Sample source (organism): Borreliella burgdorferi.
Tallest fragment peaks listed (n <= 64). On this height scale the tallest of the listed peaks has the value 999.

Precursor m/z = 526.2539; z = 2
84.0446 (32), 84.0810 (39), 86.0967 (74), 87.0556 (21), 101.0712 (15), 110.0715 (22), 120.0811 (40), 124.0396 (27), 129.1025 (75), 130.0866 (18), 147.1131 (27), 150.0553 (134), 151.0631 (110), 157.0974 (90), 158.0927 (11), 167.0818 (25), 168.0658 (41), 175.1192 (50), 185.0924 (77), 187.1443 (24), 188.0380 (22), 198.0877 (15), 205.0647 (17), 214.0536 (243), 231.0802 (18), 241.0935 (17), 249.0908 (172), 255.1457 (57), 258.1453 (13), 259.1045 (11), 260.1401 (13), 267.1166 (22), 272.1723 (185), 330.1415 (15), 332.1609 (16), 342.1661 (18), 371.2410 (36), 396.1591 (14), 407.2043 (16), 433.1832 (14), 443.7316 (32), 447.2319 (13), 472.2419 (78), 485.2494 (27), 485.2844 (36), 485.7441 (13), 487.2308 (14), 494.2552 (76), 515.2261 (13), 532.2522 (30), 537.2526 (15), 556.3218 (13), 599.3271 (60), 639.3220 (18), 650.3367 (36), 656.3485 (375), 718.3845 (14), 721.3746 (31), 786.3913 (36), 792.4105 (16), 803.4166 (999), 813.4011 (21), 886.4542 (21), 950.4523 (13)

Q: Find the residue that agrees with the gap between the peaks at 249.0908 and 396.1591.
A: Gap: 147.0683 | Match: phenylalanine (F) | Residue mass: 147.0684

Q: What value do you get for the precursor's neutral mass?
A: In daltons, 1050.493, from (m/z − 1.00728) × 2.

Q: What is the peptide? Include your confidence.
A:
  TM(+15.99)FGNNVPR: secure

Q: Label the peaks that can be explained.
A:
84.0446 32 unassigned
84.0810 39 unassigned
86.0967 74 unassigned
87.0556 21 imm(N)
101.0712 15 unassigned
110.0715 22 unassigned
120.0811 40 imm(F)
124.0396 27 unassigned
129.1025 75 unassigned
130.0866 18 unassigned
147.1131 27 unassigned
150.0553 134 unassigned
151.0631 110 unassigned
157.0974 90 unassigned
158.0927 11 y1-NH3
167.0818 25 unassigned
168.0658 41 unassigned
175.1192 50 y1
185.0924 77 b2-CH4SO
187.1443 24 unassigned
188.0380 22 unassigned
198.0877 15 unassigned
205.0647 17 unassigned
214.0536 243 unassigned
231.0802 18 b2-H2O
241.0935 17 unassigned
249.0908 172 b2
255.1457 57 y2-NH3
258.1453 13 unassigned
259.1045 11 unassigned
260.1401 13 unassigned
267.1166 22 unassigned
272.1723 185 y2
330.1415 15 unassigned
332.1609 16 b3-CH4SO
342.1661 18 unassigned
371.2410 36 y3
396.1591 14 b3
407.2043 16 unassigned
433.1832 14 FGNN internal
443.7316 32 unassigned
447.2319 13 unassigned
472.2419 78 unassigned
485.2494 27 unassigned
485.2844 36 y4
485.7441 13 unassigned
487.2308 14 unassigned
494.2552 76 parent-CH4SO++
515.2261 13 unassigned
532.2522 30 unassigned
537.2526 15 unassigned
556.3218 13 unassigned
599.3271 60 y5
639.3220 18 y6-NH3
650.3367 36 unassigned
656.3485 375 y6
718.3845 14 unassigned
721.3746 31 unassigned
786.3913 36 y7-NH3
792.4105 16 unassigned
803.4166 999 y7
813.4011 21 b8-CH4SO
886.4542 21 y8-CH4SO
950.4523 13 y8